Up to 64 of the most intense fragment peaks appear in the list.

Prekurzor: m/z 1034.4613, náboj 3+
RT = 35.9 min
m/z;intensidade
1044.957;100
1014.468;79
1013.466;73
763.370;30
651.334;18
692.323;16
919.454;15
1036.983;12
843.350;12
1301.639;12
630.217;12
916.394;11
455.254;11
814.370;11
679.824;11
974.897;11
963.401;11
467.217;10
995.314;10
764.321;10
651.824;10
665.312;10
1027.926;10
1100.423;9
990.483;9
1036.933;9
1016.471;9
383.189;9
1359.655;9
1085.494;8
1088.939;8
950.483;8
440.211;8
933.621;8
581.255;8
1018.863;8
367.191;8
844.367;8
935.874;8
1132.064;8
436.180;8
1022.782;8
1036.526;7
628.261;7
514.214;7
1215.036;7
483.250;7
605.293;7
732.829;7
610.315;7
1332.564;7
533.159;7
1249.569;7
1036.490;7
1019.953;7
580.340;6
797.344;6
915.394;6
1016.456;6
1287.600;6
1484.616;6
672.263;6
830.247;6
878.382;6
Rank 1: AQPSM[+15.9949]PSQAVPC[+57.0215]QEDTGPVDAGVASGQSWK (prob. 0.60); alternatively other (prob. 0.40)
Observed mass: 3100.362 Da
Interpreted peaks: 605.293 [y5] | 692.323 [y6 +S] | 763.370 [y7 +A] | 919.454 [y9 +GV] | 990.483 [y10 +A] | 1301.639 [y13 +PVD] | 651.334 [y13++] | 679.824 [y14++ +G] | 1044.957 [y20++] | 628.261 [b6] | 843.350 [b8 +SQ] | 1013.466 [b10 +AV] | 1085.494 [y21-H2O++] | 467.217 [b5-CH4SO] | 383.189 [int. PVDA] | 440.211 [int. PVDAG] | 483.250 [int. PSQAV] | 533.159 [int. C[+57.0215]QED] | 630.217 [int. PC[+57.0215]QED] | 1014.468 [b10 isotope]

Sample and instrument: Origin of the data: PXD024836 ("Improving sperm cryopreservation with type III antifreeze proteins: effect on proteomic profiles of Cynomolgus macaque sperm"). Conditions of this sample: organism: Macaca fascicularis; material: sperm. Digest: trypsin. Which instrument? timsTOF Pro.